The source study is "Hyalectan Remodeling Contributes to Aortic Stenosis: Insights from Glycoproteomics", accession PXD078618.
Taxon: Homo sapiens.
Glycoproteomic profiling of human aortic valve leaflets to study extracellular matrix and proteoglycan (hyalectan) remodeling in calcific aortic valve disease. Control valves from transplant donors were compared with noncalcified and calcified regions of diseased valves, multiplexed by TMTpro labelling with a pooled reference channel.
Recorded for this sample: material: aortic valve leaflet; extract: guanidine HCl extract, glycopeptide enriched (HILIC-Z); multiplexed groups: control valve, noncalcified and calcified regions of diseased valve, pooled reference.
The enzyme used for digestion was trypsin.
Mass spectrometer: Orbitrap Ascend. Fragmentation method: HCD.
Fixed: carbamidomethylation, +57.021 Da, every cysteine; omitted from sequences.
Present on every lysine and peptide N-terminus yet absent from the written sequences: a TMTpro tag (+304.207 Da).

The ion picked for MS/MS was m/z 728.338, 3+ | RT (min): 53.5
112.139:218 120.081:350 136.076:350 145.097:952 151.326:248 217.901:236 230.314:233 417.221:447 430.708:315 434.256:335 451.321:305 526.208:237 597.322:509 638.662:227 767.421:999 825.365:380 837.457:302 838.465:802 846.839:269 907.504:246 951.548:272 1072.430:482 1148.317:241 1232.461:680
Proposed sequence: EYLGAICSCTCFGGQR
Chance of being right: 99%
Mods: only the fixed ones
Calculated mass: 2181.9930 Da
Matched intensity: 58%
Cleavages seen: 8 of 15
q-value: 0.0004
From protein: Fibronectin (FN1, P02751)
Residues: 2402-2417
Organism: Homo sapiens
Measured neutral mass: 2181.992 Da
Residues the ladder does not order: L3-G4, S8-C9, T10-F12, G13-R16
Peak labels:
ion	m/z
y4	417.22
y7	825.37
y9	1072.43
y10	1232.46
b1	434.26
b2	597.32
b4	767.42
b5	838.47
b6	951.55
imm. F	120.08
imm. Y	136.08